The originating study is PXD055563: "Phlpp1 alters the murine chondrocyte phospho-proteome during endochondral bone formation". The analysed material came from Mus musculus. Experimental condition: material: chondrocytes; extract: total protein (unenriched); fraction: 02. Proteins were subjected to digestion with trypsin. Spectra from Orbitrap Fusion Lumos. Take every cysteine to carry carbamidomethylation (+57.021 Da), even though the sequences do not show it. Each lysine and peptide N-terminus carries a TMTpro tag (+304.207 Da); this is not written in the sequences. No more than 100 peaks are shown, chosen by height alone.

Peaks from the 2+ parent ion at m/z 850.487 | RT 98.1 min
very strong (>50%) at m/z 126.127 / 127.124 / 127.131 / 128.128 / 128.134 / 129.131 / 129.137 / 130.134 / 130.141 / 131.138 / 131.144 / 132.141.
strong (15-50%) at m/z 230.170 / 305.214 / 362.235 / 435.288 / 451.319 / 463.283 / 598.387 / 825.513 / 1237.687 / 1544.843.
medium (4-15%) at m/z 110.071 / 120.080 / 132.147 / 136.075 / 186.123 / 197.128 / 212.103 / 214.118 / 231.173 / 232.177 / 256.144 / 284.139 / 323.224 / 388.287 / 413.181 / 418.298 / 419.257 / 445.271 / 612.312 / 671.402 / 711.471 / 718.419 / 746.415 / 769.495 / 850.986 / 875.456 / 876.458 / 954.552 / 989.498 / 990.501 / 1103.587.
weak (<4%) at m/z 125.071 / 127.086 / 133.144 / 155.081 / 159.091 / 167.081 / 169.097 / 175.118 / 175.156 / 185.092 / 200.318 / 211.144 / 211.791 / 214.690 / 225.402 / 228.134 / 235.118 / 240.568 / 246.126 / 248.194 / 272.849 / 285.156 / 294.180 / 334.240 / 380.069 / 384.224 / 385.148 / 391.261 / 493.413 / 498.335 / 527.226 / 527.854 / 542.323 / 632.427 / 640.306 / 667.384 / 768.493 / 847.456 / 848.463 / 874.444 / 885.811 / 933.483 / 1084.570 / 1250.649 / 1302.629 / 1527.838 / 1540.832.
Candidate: GTPWEGGLFK
Match probability: 0.99
Monoisotopic mass: 1698.9590 Da | Share of listed intensity explained: 85% | Backbone bonds with an ion: 8 of 9 | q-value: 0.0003 | Protein: SUMO-conjugating enzyme UBC9 (Ube2i, P63280) | Position in protein: 50-59 | Protein's organism: Mus musculus
Assigned peaks: 451.32 y1, 598.39 y2, 711.47 y3, 768.49 y4, 825.51 y5, 954.55 y6, 1237.69 y8, 362.24 b1, 463.28 b2, 746.42 b4, 875.46 b5, 989.50 b7, 445.27 b2-H2O, 542.32 b3-H2O, 1084.57 b8-H2O, 334.24 a1, 435.29 a2, 718.42 a4, 847.46 a5, 228.13 GGL internal, 256.14 PW-CO internal, 284.14 PW internal, 413.18 PWE internal, 527.23 PWEGG internal, 640.31 PWEGGL internal, 120.08 imm(F), 159.09 imm(W), 305.21 tag ion, 126.13 tag reporter, 127.12 tag reporter, 127.13 tag reporter, 128.13 tag reporter, 128.13 tag reporter, 129.13 tag reporter, 129.14 tag reporter, 130.13 tag reporter, 130.14 tag reporter, 131.14 tag reporter, 131.14 tag reporter, 132.14 tag reporter, 132.15 tag reporter, 133.14 tag reporter, 876.46 b5 isotope